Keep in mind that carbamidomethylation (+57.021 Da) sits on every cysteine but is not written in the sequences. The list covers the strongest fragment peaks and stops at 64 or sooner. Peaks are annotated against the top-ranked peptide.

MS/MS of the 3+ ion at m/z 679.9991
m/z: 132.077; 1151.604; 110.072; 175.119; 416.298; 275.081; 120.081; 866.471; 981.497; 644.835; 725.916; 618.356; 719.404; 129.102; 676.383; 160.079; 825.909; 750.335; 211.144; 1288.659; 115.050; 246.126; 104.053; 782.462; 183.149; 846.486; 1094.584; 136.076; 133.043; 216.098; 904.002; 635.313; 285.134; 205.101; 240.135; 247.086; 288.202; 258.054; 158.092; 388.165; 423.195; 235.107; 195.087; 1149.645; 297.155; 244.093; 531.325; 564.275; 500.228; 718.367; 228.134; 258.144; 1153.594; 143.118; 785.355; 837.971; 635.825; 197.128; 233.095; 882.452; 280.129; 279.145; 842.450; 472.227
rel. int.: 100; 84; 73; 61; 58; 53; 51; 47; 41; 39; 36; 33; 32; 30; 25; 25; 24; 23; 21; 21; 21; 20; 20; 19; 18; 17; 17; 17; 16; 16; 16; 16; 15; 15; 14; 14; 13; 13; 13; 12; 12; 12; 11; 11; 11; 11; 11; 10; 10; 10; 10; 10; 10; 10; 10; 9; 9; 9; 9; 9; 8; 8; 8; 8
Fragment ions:
1151.60,y10
110.07,imm H
175.12,y1
416.30,y3
275.08,b2
120.08,imm F
866.47,y7
981.50,y8
644.84,y11 2+
618.36,y5
719.40,y6
825.91,y14 2+
1288.66,y11
1094.58,y9
133.04,imm C(cam)
216.10,internal-TN
285.13,internal-FH
247.09,a2
288.20,y2
258.05,b2-NH3
158.09,y1-NH3
388.17,b3
423.20,internal-HGLD
195.09,internal-HG
531.33,y4
500.23,internal-TNFH
718.37,y12 2+
635.83,y11-H2O 2+
882.45,y15 2+
Rank 1: NCLTNFHGLDFTSDKLR
How sure: firm, 99%
Modifications: only the fixed ones
Elemental formula: C88H136N26O28S
Theoretical neutral mass: 2036.9738 Da
Bonds covered: 14 of 16
Source protein: Small ribosomal subunit protein eS1 (rps1, Q871N9)

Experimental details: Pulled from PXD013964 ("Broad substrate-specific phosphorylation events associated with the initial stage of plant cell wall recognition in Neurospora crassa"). Biological source: Neurospora crassa. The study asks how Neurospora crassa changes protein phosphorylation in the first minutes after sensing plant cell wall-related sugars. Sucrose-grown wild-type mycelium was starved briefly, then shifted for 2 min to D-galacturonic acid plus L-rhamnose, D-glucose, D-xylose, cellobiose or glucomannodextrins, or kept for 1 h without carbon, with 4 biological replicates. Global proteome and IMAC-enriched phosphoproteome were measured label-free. Sample details: strain: FGSC 2489; genotype: wild type; medium: Vogel's salts, pre-grown on 2% sucrose; treatment: glucomannodextrins; dose: 2 mM; time: 2 minute. Enzymatic digestion was performed using trypsin. Instrument = Q Exactive.